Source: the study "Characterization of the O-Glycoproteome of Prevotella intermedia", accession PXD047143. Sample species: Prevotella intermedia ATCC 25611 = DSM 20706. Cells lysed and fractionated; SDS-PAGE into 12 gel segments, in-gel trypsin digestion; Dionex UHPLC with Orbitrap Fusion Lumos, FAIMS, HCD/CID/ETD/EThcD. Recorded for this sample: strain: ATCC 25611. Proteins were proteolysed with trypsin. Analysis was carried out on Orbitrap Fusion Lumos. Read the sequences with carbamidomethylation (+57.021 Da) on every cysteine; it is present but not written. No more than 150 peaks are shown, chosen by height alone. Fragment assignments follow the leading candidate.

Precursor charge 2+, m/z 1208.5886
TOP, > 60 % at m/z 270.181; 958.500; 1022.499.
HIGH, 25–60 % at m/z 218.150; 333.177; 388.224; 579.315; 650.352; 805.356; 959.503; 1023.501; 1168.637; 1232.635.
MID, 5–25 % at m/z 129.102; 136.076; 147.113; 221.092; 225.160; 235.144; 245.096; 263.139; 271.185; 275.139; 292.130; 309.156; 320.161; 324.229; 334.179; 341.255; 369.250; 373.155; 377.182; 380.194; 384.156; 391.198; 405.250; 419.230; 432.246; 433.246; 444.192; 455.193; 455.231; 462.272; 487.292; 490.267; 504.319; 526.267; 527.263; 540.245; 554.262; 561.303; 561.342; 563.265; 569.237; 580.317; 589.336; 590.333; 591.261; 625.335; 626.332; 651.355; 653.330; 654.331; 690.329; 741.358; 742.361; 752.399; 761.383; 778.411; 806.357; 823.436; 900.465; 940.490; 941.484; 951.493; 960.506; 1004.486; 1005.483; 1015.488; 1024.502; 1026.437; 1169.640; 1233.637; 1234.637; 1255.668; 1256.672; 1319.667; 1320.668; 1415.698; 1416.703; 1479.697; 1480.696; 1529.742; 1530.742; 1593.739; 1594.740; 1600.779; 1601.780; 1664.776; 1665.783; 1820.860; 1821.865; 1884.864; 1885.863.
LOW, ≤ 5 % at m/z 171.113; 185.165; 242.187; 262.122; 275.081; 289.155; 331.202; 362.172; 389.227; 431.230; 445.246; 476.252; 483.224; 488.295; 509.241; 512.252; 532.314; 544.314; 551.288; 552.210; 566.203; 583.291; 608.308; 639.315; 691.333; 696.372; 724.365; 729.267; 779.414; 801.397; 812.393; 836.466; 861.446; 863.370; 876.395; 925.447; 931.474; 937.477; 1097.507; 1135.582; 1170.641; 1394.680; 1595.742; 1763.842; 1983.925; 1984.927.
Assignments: y1 (147.113), y2 (218.150), y3 (333.177), y4 (432.246), y5 (579.315), y6 (650.352), y7 (778.411), y8 (925.447), y9 (1022.499), y10 (1135.582), y11 (1232.635), y12 (1319.667), y13 (1479.697), y14 (1593.739), y15 (1664.776), y17 (1884.864), b3 (270.181), b4 (369.250), b5 (532.314), b6 (589.336), b7 (752.399), b8 (823.436), b9 (937.477), b10 (1097.507), b13 (1394.680), y5-18 (561.303), y7-17 (761.383), y8-64 (861.446), y9-64 (958.500), y9-18 (1004.486), y11-64 (1168.637), y11-17(2+) (608.308), y12-64 (1255.668), y13-64 (1415.698), y14-64 (1529.742), y15-64 (1600.779), y16-64 (1763.842), y17-64 (1820.860), y18-64 (1983.925), a2 (129.102), a3 (242.187), a4 (341.255), a5 (504.319), a6 (561.342), GI internal (171.113), YG internal (221.092), VY-28 internal (235.144), PM[Oxidation] internal (245.096), VY internal (263.139), NC internal (275.081), GYA internal (292.130), VYG internal (320.161), FVD internal (362.172), PM[Oxidation]Q internal (373.155), YGY internal (384.156), GIVY internal (433.246), PM[Oxidation]QA internal (444.192), YGYA internal (455.193), PLPM[Oxidation] internal (455.231), VYGY internal (483.224), PLPM[Oxidation]Q internal (583.291), PM[Oxidation]QAF internal (591.261), PLPM[Oxidation]QA internal (654.331), PM[Oxidation]QAFV internal (690.329), immonium Y (136.076), b3+i (271.185), y3+i (334.179), y5+i (580.317), b6+i (590.333), y6+i (651.355), PM[Oxidation]QAFV internal+i (691.333), y7+i (779.414), y9-64+i (959.503), y9-64+2i (960.506), y9-18+i (1005.483), y9+i (1023.501), y9+2i (1024.502), y11-64+i (1169.640), y11-64+2i (1170.641), y11+i (1233.637), y11+2i (1234.637), y12-64+i (1256.672), y12+i (1320.668), y13-64+i (1416.703), y13+i (1480.696), y14-64+i (1530.742), y14+i (1594.740), y14+2i (1595.742), y15-64+i (1601.780), y15+i (1665.783), y17-64+i (1821.865), y17+i (1885.863), y18-64+i (1984.927)
Matches:
#1 VGIVYGYANCSPLPM[Oxidation]QAFVDAK (0.99)
Modified residues: oxidation on M15
Theoretical neutral mass: 2415.1603 Da
Explained intensity: 76%
Measured neutral mass: 2415.163 Da